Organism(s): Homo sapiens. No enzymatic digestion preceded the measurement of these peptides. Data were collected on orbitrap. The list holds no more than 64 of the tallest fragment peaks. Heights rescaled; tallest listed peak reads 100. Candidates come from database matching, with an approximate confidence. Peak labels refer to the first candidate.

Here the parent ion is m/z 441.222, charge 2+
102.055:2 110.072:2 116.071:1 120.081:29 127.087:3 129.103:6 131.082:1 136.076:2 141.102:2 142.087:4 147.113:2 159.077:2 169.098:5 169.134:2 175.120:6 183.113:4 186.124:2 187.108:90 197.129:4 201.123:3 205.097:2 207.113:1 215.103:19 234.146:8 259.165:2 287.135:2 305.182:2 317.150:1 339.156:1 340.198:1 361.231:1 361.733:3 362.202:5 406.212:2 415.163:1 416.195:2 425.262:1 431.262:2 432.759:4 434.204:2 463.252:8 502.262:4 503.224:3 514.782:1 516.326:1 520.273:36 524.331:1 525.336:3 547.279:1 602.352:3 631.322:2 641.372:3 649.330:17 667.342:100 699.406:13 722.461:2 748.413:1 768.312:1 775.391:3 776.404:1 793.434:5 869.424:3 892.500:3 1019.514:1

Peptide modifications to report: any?
No, nothing to report.

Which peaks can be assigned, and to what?
147.113 [y1], 234.146 [y2], 305.182 [y3], 362.202 [y4], 463.252 [y5], 520.273 [y6], 667.342 [y7], 215.103 [b2], 129.103 [y1-H2O], 502.262 [y6-H2O], 649.330 [y7-H2O], 187.108 [a2], 131.082 [int. GT-CO], 159.077 [int. GT], 205.097 [int. FG], 287.135 [int. GTGA], 120.081 [imm(F)]

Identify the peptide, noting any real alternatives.
DVFGTGASK
Match confidence: near certain
Close rivals: -

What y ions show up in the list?
y1, y2, y3, y4, y5, y6 and y7.

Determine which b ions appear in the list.
b2.